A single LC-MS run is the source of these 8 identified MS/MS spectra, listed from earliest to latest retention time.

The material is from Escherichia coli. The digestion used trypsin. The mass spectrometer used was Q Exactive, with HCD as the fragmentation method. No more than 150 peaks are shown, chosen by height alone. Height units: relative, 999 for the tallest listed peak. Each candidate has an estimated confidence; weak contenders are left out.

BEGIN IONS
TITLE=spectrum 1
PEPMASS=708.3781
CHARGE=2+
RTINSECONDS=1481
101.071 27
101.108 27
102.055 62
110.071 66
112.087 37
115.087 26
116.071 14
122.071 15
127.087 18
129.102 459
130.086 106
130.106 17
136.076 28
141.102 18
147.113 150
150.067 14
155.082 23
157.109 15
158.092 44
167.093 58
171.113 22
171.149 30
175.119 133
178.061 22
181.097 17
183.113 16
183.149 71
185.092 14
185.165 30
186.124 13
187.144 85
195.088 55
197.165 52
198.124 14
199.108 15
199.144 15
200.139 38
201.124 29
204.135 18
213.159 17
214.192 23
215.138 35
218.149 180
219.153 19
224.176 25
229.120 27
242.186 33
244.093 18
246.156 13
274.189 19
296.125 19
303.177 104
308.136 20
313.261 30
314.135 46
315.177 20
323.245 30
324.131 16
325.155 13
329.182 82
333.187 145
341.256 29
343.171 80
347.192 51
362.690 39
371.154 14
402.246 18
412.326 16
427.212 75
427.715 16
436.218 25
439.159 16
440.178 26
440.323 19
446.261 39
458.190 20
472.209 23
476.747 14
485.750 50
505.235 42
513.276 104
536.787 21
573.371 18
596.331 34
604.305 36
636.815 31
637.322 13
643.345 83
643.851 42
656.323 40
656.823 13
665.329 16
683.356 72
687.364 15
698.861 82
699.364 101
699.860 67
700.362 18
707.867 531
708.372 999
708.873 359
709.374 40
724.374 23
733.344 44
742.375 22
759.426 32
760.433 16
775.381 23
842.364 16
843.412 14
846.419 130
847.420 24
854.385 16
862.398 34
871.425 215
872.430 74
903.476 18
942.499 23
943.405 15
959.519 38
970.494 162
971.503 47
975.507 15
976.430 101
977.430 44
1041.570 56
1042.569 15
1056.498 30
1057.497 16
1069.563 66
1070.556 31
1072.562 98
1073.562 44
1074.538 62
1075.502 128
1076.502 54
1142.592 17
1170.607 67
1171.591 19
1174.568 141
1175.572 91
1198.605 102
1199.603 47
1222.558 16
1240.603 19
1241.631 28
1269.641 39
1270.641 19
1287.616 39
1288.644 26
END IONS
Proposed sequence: KIVVNEEVGDTGR
How sure: confident
Also possible: -
Peak labels:
a1	101.108
E immonium	102.055
R-NH3 immonium	112.087
y1-H2O	157.109
y1-NH3	158.092
y1	175.119
a2	214.192
b2-H2O	224.176
b2	242.186
a3	313.261
y3-H2O	315.177
b3-H2O	323.245
y3	333.187
b3	341.256
a4	412.326
b4	440.323
y5	505.235
y6	604.305
precursor++	708.372
precursor++ 13C	708.873
precursor++ 13C2	709.374
y7	733.344
y9	976.430
y9 13C	977.430
y10	1075.502
y10 13C	1076.502
y11	1174.568
y11 13C	1175.572
b12	1241.631
y12-H2O	1269.641
y12-H2O 13C	1270.641
Likely interfering peptide: EGRPSEGETLIAR, 2+, precursor 707.87. Ions: y2 246.156, b3 343.171, y5 573.371, b8 842.364, b9 943.405, y9 975.507, b10 1056.498, y10 1072.562

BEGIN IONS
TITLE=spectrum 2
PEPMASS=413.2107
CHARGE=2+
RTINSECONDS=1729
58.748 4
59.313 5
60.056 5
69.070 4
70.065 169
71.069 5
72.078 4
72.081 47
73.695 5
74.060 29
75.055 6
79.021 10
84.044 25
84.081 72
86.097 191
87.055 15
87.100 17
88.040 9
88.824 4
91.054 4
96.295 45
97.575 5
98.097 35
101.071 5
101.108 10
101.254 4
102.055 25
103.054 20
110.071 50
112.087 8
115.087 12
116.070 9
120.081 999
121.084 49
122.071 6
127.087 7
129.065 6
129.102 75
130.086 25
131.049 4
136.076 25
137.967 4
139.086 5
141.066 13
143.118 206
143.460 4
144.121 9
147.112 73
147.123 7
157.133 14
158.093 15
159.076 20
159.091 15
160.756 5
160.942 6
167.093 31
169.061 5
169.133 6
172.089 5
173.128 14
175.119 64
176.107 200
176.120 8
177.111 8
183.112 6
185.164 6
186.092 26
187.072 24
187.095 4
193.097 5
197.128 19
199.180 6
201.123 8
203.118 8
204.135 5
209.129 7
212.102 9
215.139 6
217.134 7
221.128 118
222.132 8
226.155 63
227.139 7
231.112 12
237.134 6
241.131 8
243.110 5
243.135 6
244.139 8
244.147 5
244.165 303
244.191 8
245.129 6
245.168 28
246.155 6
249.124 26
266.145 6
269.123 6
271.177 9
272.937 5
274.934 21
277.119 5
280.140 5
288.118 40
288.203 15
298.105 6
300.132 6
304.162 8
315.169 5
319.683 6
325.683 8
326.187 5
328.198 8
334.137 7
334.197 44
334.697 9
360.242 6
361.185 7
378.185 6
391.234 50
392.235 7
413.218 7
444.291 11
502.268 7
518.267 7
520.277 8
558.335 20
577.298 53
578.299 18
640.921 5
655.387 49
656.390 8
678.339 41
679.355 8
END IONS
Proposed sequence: FTGEFPK
How sure: confident
Also possible: -
Peak labels:
P immonium	70.065
P immonium 13C	71.069
T immonium	74.060
E-H2O immonium	84.044
K-NH3 immonium	84.081
K immonium	101.108
E immonium	102.055
F immonium	120.081
F immonium 13C	121.084
y1-H2O	129.102
y1-NH3	130.086
internal TG-H2O	141.066
y1	147.112
internal TG	159.076
internal GE-H2O	169.061
internal GE	187.072
internal FP-CO	217.134
a2	221.128
a2 13C	222.132
y2-H2O	226.155
y2-NH3	227.139
b2-H2O	231.112
y2	244.165
internal FP	245.129
y2 13C	245.168
b2	249.124
internal EF	277.119
internal TGE	288.118
internal GEF	334.137
y3	391.234
y3 13C	392.235
y4-H2O	502.268
y4	520.277
y5	577.298
y5 13C	578.299
y6	678.339

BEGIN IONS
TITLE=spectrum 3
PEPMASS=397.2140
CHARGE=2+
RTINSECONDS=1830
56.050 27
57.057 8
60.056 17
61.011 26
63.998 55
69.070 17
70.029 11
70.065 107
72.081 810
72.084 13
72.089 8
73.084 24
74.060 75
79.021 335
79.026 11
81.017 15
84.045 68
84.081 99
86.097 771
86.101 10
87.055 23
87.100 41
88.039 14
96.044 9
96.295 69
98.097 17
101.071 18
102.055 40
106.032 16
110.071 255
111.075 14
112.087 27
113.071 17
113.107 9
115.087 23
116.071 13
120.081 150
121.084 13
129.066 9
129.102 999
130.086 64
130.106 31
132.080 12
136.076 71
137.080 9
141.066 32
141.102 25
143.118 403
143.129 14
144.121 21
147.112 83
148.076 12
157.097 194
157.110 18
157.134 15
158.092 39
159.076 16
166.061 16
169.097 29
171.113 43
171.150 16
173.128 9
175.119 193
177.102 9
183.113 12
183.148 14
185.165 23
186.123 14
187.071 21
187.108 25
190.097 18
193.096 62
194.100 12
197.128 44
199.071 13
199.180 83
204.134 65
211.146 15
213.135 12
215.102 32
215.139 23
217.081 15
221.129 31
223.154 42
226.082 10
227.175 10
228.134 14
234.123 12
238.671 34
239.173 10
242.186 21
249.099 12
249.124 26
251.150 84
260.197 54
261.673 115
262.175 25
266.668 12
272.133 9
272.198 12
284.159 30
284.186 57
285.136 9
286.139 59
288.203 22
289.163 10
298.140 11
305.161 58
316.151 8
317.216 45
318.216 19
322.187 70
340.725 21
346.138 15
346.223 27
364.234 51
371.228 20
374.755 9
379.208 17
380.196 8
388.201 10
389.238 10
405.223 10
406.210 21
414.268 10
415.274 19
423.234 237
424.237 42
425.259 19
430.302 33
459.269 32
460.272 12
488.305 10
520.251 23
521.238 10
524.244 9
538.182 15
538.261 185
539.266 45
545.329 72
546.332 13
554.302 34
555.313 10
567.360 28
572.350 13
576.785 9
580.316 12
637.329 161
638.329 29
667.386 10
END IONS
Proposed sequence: GVVDTFR
How sure: confident
Also possible: -
Peak labels:
V immonium	72.081
V immonium 13C	73.084
T immonium	74.060
D immonium	88.039
R-NH3 immonium	112.087
F immonium	120.081
F immonium 13C	121.084
a2	129.102
a2 13C	130.106
b2	157.097
y1-H2O	157.110
y1-NH3	158.092
y1	175.119
internal VD-CO	187.108
internal DT-H2O	199.071
internal VD	215.102
internal DT	217.081
internal TF-CO	221.129
internal TF	249.124
internal VDT-H2O	298.140
y2-NH3	305.161
internal VDT	316.151
y2	322.187
y3-H2O	405.223
y3-NH3	406.210
y3	423.234
y3 13C	424.237
y4-H2O	520.251
y4-NH3	521.238
y4	538.261
y4 13C	539.266
y5	637.329
y5 13C	638.329

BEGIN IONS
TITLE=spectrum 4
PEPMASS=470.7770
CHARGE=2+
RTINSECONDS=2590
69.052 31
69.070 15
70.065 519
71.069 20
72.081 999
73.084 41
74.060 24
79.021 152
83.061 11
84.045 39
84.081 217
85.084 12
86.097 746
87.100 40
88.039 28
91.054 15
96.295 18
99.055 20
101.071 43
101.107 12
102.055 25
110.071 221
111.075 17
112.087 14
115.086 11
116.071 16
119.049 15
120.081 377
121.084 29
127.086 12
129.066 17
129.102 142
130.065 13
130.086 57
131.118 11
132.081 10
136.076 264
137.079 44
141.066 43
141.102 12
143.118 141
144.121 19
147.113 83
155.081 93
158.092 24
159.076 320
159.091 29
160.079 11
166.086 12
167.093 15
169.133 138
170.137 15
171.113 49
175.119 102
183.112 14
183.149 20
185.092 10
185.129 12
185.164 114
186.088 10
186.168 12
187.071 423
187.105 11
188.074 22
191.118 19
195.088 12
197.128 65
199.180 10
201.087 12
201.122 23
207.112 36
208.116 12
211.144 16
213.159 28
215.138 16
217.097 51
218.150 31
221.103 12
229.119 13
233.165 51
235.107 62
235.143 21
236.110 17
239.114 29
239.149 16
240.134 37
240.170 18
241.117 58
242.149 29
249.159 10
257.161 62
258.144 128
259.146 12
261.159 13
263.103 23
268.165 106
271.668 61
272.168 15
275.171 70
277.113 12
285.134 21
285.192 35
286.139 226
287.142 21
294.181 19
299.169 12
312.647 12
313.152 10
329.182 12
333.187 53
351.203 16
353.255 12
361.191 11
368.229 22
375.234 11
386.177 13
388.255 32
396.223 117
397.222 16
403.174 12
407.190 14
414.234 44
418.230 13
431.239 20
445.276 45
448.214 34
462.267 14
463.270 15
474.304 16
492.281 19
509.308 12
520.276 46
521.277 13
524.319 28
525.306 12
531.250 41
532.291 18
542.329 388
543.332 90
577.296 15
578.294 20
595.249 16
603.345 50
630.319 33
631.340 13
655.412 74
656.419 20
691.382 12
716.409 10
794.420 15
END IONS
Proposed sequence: DAVIPGLQK
How sure: confident
Also possible: -
Peak labels:
P immonium	70.065
P immonium 13C	71.069
V immonium	72.081
V immonium 13C	73.084
Q-NH3 immonium	84.045
K-NH3 immonium	84.081
K-NH3 immonium 13C	85.084
L/I immonium	86.097
L/I immonium 13C	87.100
a1	88.039
Q immonium	101.071
K immonium	101.107
internal PG-CO	127.086
y1-H2O	129.102
y1-NH3	130.086
internal AV-CO	143.118
internal AV-CO 13C	144.121
y1	147.113
internal PG	155.081
a2	159.076
a2 13C	160.079
internal AV	171.113
internal IP-CO	183.149
internal VI-CO	185.164
internal VI-CO 13C	186.168
b2	187.071
b2 13C	188.074
internal IP	211.144
internal VI	213.159
internal LQ	242.149
y2-H2O	257.161
a3	258.144
a3 13C	259.146
internal IPG	268.165
y5++	271.668
y5++ 13C	272.168
y2	275.171
b3	286.139
b3 13C	287.142
internal GLQ	299.169
y3	388.255
internal PGLQ	396.223
y4	445.276
precursor-NH3++	462.267
y5-NH3	525.306
y5	542.329
y5 13C	543.332
y6	655.412
y6 13C	656.419
Likely interfering peptide: KYDIPVVM(ox)DSAR, 3+, precursor 470.57. Ions: y1 175.119, y3 333.187, b3 407.190, y4 448.214, b4 520.276, y5 595.249

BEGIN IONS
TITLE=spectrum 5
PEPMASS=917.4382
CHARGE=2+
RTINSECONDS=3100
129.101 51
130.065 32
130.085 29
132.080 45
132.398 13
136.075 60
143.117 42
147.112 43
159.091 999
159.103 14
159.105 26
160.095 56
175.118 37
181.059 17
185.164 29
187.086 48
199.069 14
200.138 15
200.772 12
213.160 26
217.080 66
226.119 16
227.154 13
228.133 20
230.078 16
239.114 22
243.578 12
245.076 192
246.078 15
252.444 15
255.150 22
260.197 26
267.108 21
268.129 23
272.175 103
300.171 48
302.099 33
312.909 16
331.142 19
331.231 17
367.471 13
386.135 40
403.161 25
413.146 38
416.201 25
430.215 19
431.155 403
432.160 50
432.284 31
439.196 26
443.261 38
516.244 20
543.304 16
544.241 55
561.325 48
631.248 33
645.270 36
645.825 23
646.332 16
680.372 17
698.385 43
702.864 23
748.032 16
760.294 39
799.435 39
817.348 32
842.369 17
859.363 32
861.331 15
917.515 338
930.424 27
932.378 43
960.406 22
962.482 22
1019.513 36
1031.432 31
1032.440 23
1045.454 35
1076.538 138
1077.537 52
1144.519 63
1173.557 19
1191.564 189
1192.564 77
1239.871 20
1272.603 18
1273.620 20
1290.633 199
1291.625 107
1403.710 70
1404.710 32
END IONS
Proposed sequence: DEWIVDGGYTHETALK
How sure: confident
Also possible: -
Peak labels:
y1-H2O	129.101
y1-NH3	130.085
Y immonium	136.075
y1	147.112
W immonium	159.091
W immonium 13C	160.095
internal IV-CO	185.164
internal IV	213.160
a2	217.080
internal DGG	230.078
internal TH	239.114
b2	245.076
b2 13C	246.078
y2	260.197
internal HE	267.108
internal WI-CO	272.175
internal WI	300.171
y3	331.231
a3	403.161
b3-H2O	413.146
b3	431.155
b3 13C	432.160
y4	432.284
internal HETA	439.196
a4	516.244
y5-H2O	543.304
b4	544.241
y5	561.325
y12++	645.825
y12++ 13C	646.332
y6-H2O	680.372
y6	698.385
y7	799.435
y8	962.482
y9	1019.513
y10	1076.538
y10 13C	1077.537
y11-H2O	1173.557
y11	1191.564
y11 13C	1192.564
y12-H2O	1272.603
y12-NH3	1273.620
y12	1290.633
y12 13C	1291.625
y13	1403.710
y13 13C	1404.710

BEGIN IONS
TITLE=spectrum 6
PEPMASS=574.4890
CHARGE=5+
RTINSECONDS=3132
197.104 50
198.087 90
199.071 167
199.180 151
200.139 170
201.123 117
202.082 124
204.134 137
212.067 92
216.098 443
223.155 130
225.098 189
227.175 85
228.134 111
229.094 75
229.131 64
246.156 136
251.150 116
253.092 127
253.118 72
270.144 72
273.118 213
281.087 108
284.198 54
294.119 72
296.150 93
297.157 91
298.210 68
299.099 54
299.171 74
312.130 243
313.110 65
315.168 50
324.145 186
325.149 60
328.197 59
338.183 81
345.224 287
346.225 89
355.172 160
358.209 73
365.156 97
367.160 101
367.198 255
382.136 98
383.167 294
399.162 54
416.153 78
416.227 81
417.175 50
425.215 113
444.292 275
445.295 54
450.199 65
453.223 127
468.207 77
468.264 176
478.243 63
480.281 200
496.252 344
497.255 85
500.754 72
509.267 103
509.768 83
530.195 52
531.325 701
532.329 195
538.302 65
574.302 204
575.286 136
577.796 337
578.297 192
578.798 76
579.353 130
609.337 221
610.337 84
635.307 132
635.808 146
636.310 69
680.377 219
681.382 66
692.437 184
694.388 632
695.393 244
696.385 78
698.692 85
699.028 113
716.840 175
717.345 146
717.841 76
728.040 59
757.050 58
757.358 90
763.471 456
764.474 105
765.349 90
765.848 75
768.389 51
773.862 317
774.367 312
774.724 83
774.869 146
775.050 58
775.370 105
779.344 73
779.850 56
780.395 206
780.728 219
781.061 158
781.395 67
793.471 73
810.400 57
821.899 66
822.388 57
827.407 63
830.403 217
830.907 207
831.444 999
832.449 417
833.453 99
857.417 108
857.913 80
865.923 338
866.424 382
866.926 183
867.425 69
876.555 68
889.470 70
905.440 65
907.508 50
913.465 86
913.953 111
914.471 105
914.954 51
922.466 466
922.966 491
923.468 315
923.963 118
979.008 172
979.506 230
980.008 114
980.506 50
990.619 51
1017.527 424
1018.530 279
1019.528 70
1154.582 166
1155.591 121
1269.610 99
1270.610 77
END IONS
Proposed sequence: TNNSIASSHILALNYDHWHYSVVAR
How sure: confident
Also possible: -
Peak labels:
internal SH-CO	197.104
b2-H2O	198.087
b2-NH3	199.071
internal IL-CO	199.180
internal LN-CO	200.139
internal SI	201.123
internal NS	202.082
b2	216.098
internal HI-CO	223.155
internal SH	225.098
internal IL	227.175
internal LN	228.134
internal NN	229.094
y2-NH3	229.131
y2	246.156
internal HI	251.150
internal DH	253.092
internal HW-CO	296.150
internal NSI-H2O	297.157
internal ILA	298.210
internal ALN	299.171
b3-H2O	312.130
b3-NH3	313.110
internal NSI	315.168
internal HW	324.145
internal HW 13C	325.149
y3-NH3	328.197
internal SHI	338.183
y3	345.224
y3 13C	346.225
internal ASSH	383.167
b4-H2O	399.162
internal YDH	416.153
y7++	416.227
b4	417.175
internal SSHI	425.215
y4	444.292
y4 13C	445.295
y8-NH3++	500.754
y8++	509.267
y8++ 13C	509.768
internal NYDH	530.195
y5	531.325
y5 13C	532.329
y9++	577.796
y9++ 13C	578.297
y9++ 13C2	578.798
y10++	635.307
y10++ 13C	635.808
y10++ 13C2	636.310
y6	694.388
y6 13C	695.393
y17+++	698.692
y17+++ 13C	699.028
y11++	716.840
y11++ 13C	717.345
y11++ 13C2	717.841
y12-NH3++	765.349
y12-NH3++ 13C	765.848
y12++	773.862
y12++ 13C	774.367
y12++ 13C2	774.869
y12++ 13C3	775.370
y20+++	780.395
y20+++ 13C	780.728
y20+++ 13C2	781.061
y20+++ 13C3	781.395
y13-NH3++	821.899
y13++	830.403
y13++ 13C	830.907
y7	831.444
y7 13C	832.449
y7 13C2	833.453
y14-NH3++	857.417
y14-NH3++ 13C	857.913
y14++	865.923
y14++ 13C	866.424
y14++ 13C2	866.926
y14++ 13C3	867.425
y15-H2O++	913.465
y15-NH3++	913.953
y15++	922.466
y15++ 13C	922.966
y15++ 13C2	923.468
y15++ 13C3	923.963
y16++	979.008
y16++ 13C	979.506
y16++ 13C2	980.008
y16++ 13C3	980.506
y8	1017.527
y8 13C	1018.530
y8 13C2	1019.528
y9	1154.582
y9 13C	1155.591
y10	1269.610
y10 13C	1270.610

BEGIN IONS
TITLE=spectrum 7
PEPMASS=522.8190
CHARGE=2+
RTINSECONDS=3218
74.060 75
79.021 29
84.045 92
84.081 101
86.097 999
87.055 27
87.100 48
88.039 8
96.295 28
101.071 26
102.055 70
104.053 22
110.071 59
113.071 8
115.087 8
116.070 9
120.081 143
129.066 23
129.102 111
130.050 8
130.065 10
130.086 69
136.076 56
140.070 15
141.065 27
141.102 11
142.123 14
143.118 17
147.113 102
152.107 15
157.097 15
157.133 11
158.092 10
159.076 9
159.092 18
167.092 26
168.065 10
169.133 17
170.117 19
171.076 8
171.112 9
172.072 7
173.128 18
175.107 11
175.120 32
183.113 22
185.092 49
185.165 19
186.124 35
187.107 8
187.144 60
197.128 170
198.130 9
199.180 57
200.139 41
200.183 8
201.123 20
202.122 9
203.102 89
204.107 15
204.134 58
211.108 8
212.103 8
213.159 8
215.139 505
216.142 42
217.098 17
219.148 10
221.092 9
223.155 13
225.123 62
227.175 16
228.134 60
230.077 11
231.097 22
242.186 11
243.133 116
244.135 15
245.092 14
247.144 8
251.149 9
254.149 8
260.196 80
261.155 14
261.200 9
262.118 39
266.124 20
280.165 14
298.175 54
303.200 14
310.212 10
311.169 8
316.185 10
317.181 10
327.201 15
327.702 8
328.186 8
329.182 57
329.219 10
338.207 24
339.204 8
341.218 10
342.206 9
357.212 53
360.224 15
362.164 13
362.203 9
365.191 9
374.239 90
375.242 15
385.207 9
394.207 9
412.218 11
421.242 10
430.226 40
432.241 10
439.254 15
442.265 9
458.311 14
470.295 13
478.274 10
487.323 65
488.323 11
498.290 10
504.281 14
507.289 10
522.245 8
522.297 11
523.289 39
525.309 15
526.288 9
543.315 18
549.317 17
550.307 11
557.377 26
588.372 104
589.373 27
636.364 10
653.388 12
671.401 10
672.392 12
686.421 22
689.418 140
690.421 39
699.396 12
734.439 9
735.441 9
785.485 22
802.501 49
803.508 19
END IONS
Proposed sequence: ELLTTLNLK
How sure: confident
Also possible: -
Peak labels:
T immonium	74.060
E-H2O immonium	84.045
K-NH3 immonium	84.081
L/I immonium	86.097
N immonium	87.055
L/I immonium 13C	87.100
a1	102.055
y1-H2O	129.102
y1-NH3	130.086
y1	147.113
internal TT-CO	175.107
internal TT-H2O	185.092
internal LL-CO	199.180
internal LN-CO	200.139
internal LL-CO 13C	200.183
internal TT	203.102
internal TT 13C	204.107
a2	215.139
a2 13C	216.142
b2-H2O	225.123
internal LL	227.175
internal LN	228.134
y2-H2O	242.186
b2	243.133
b2 13C	244.135
y2	260.196
y2 13C	261.200
internal LTT-H2O	298.175
internal TLN-H2O	311.169
internal LTT	316.185
internal TLN	329.182
b3-H2O	338.207
internal LNL	341.218
y3-NH3	357.212
y3	374.239
y3 13C	375.242
internal TTLN	430.226
b4-H2O	439.254
internal TLNL	442.265
y4-NH3	470.295
y4	487.323
y4 13C	488.323
y5	588.372
y5 13C	589.373
b6-H2O	653.388
b6	671.401
y6-NH3	672.392
y6	689.418
y6 13C	690.421
y7	802.501
y7 13C	803.508
Likely interfering peptide: FNVEVVAIR, 2+, precursor 523.80. Ions: y1 175.120, b2 262.118, y4 458.311, y5 557.377, y6 686.421, y7 785.485

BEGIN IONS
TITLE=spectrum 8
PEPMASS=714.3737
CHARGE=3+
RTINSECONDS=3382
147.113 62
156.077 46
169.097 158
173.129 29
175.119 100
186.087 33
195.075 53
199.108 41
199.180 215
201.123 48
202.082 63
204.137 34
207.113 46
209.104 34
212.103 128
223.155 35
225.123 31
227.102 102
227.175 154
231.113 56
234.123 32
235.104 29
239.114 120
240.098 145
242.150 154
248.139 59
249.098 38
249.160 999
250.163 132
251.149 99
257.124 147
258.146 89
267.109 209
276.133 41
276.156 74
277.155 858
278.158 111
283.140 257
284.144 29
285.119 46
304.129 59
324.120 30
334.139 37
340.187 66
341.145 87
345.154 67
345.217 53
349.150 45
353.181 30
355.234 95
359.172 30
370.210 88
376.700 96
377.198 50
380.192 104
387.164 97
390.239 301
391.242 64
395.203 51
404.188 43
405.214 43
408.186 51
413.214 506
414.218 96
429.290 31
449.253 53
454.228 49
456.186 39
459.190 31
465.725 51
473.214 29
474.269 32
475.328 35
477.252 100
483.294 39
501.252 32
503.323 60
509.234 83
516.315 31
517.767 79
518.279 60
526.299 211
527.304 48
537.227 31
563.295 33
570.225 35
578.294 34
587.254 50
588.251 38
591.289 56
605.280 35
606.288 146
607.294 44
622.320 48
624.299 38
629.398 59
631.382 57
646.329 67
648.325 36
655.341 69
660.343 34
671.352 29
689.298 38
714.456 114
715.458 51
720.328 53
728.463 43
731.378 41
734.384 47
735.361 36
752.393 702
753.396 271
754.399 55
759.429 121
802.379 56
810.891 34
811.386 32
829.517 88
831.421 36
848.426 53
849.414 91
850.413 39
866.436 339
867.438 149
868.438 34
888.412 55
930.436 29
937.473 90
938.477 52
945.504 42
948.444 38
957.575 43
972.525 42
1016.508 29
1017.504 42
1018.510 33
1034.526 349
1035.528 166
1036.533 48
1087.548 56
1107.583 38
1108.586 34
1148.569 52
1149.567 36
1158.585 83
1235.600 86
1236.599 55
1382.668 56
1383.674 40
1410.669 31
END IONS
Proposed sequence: YLLLQQFSNPANPEIHEK
How sure: confident
Also possible: -
Peak labels:
y1	147.113
internal PA	169.097
internal AN	186.087
internal PE-CO	199.108
internal LL-CO	199.180
internal SN	202.082
y3++	207.113
internal NP	212.103
internal IH-CO	223.155
internal PE	227.102
internal LL	227.175
internal HE-CO	239.114
internal LQ	242.150
internal QF-CO	248.139
internal HE-H2O	249.098
a2	249.160
a2 13C	250.163
internal IH	251.149
internal QQ	257.124
y2-H2O	258.146
internal HE	267.109
internal QF	276.133
y2	276.156
b2	277.155
b2 13C	278.158
internal NPA	283.140
internal NPA 13C	284.144
internal PEI	340.187
internal NPE	341.145
internal FSN	349.150
internal LLQ	355.234
internal LQQ	370.210
y6++	376.700
y6++ 13C	377.198
internal EIH	380.192
b3	390.239
b3 13C	391.242
y3-H2O	395.203
y3	413.214
y3 13C	414.218
internal NPEI	454.228
a4	475.328
internal LLQQ	483.294
b4	503.323
internal EIHE	509.234
y9++	517.767
y4	526.299
y4 13C	527.304
internal PEIHE	606.288
internal PEIHE 13C	607.294
y16+++	622.320
b5	631.382
y5	655.341
y6-H2O	734.384
y6-NH3	735.361
y6	752.393
y6 13C	753.396
y6 13C2	754.399
y14-H2O++	810.891
y14-H2O++ 13C	811.386
y7-H2O	848.426
y7-NH3	849.414
y7-NH3 13C	850.413
y7	866.436
y7 13C	867.438
y7 13C2	868.438
y8	937.473
y8 13C	938.477
y9-H2O	1016.508
y9-NH3	1017.504
y9-NH3 13C	1018.510
y9	1034.526
y9 13C	1035.528
y9 13C2	1036.533
b9	1107.583
b9 13C	1108.586
y10	1148.569
y10 13C	1149.567
y11	1235.600
y11 13C	1236.599
y12	1382.668
y12 13C	1383.674